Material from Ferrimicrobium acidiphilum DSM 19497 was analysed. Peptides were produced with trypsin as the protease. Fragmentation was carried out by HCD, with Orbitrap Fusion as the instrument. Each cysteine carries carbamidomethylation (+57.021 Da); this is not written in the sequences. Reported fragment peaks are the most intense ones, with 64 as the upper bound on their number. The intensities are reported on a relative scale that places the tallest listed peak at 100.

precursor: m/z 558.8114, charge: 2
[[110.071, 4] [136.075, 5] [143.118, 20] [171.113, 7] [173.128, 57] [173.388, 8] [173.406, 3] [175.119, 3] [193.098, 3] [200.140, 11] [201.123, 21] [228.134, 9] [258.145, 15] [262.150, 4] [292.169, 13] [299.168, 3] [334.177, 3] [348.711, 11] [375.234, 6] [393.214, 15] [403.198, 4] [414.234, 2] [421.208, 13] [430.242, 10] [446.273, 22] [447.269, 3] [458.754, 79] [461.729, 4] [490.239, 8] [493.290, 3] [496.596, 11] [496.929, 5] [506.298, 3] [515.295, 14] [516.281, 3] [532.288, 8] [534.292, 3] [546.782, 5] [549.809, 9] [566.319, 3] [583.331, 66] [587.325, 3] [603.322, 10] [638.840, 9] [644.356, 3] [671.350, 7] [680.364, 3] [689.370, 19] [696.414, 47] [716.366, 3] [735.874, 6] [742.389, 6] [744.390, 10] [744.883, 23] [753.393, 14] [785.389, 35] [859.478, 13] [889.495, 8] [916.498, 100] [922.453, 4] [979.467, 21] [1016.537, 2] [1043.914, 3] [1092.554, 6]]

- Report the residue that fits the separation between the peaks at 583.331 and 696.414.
  The distance between the peaks is 113.083, which fits the residue mass of leucine or isoleucine (L/I), 113.084.

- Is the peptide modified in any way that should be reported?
  The answer is no.

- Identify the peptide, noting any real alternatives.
  * SIGYIHALSR | 99%

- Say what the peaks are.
  175.12 → y1 +R
262.15 → y2 +S
375.23 → y3 +L
446.27 → y4 +A
583.33 → y5 +H
292.17 → y5^2+
696.41 → y6 +I
348.71 → y6^2+
859.48 → y7 +Y
430.24 → y7^2+
916.50 → y8 +G
458.75 → y8^2+
515.30 → y9^2+ +I
201.12 → b2 +SI
258.15 → b3 +G
421.21 → b4 +Y
534.29 → b5 +I
671.35 → b6 +H
742.39 → b7 +A
403.20 → b4-H2O
516.28 → b5-H2O
173.13 → a2
393.21 → a4
506.30 → a5
549.81 → precursor-H2O^2+
143.12 → internal-IG-CO
171.11 → internal-IG
334.18 → internal-IGY
110.07 → imm(H)
136.08 → imm(Y)